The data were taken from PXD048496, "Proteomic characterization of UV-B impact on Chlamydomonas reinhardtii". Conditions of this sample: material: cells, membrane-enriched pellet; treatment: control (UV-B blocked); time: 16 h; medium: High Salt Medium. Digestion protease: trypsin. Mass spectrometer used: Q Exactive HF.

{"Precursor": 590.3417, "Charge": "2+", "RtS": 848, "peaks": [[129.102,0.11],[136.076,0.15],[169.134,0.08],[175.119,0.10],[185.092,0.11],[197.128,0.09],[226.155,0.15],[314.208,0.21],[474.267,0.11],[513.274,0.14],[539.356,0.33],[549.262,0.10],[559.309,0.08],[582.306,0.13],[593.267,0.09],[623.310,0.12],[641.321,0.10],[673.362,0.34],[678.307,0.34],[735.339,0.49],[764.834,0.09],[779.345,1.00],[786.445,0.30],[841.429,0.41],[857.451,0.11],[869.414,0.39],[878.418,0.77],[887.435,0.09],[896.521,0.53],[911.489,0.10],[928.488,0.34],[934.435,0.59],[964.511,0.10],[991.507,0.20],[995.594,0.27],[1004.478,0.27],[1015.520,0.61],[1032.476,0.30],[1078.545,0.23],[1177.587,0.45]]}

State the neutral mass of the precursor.
Mass (neutral) 1178.669 Da, computed as (m/z − 1.00728) × 2.

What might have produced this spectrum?
  SPVTQQPKPVV (0.99)

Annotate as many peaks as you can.
| m/z | ion |
|---|---|
| 185.092 | b2 |
| 314.208 | y3 |
| 513.274 | b5 |
| 539.356 | y5 |
| 623.310 | b6-H2O |
| 641.321 | b6 |
| 896.521 | y8 |
| 995.594 | y9 |